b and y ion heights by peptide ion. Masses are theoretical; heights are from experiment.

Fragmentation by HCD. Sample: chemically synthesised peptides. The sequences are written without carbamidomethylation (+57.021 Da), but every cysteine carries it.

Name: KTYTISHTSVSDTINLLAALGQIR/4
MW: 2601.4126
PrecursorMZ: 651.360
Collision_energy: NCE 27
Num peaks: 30
175.119 60 y1
288.203 40 y2
293.687 20 y5^2
364.724 20 y7^2
416.262 60 y3
421.266 20 y8^2
473.283 919 y4
474.568 20 b13^3
512.263 50 b14^3
550.277 120 b15^3
559.796 10 b10^2
586.367 400 y5
587.972 290 b16^3
607.345 10 b5
625.667 170 b17^3
649.346 130 b18^3
657.404 529 y6
660.825 60 b12^2
711.349 340 b13^2
728.441 809 y7
767.891 210 b14^2
824.912 999 b15^2
831.436 20 b7
841.525 210 y8
881.455 599 b16^2
937.997 70 b17^2
954.609 20 y9
973.515 70 b18^2
1009.034 90 b19^2
1068.652 20 y10

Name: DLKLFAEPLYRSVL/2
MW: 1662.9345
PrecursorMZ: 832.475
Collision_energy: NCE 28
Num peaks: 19
229.118 60 b2
357.213 270 b3
470.297 729 b4
474.303 80 y4
617.366 260 b5
637.367 70 y5
673.877 50 b11^2
688.403 190 b6
717.393 70 b12^2
718.419 440 y12^2
766.927 180 b13^2
774.961 230 y13^2
817.445 240 b7
847.504 929 y7
976.546 400 y8
1047.583 669 y9
1190.646 40 b10
1194.652 999 y10
1307.736 539 y11

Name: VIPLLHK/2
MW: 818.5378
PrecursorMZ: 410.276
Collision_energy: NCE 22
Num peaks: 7
213.160 280 b2
284.172 20 y2
304.200 619 y5^2
360.742 20 y6^2
397.256 20 y3
510.340 10 y4
607.393 999 y5

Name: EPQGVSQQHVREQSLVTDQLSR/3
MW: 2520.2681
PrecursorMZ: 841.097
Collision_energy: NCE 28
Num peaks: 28
175.119 32 y1
227.103 32 b2
262.151 11 y2
355.161 21 b3
412.183 21 b4
503.294 215 y4
511.251 43 b5
618.321 32 y5
688.339 21 b12^2
716.381 333 y12^2
719.368 150 y6
765.915 215 y13^2
818.437 140 y7
834.445 322 y14^2
852.427 11 b15^2
898.474 193 y15^2
931.521 64 y8
962.503 161 y16^2
991.459 11 b9
1006.019 999 y17^2
1009.998 21 b18^2
1018.553 107 y9
1055.554 107 y18^2
1084.064 301 y19^2
1090.528 11 b10
1146.611 21 y10
1148.094 118 y20^2
1275.654 32 y11

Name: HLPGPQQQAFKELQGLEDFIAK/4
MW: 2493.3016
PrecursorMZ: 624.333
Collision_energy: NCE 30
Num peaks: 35
147.113 90 y1
218.150 230 y2
251.150 549 b2
251.642 90 b5^2
315.672 370 b6^2
331.234 80 y3
379.701 130 b7^2
405.224 999 b4
418.232 20 y7^2
443.730 80 b8^2
478.302 130 y4
479.249 60 b9^2
502.277 140 b5
510.772 10 y9^2
593.329 150 y5
630.336 320 b6
681.352 130 b12^2
695.882 110 y12^2
722.372 390 y6
737.894 80 b13^2
748.727 100 y20^3
758.394 130 b7
769.417 180 y13^2
804.935 330 y14^2
830.434 60 b15^2
835.456 90 y7
868.965 180 y15^2
886.453 60 b8
892.477 470 y8
932.994 140 y16^2
957.490 60 b9
1020.536 90 y9
1104.558 60 b10
1133.620 70 y10
1262.663 90 y11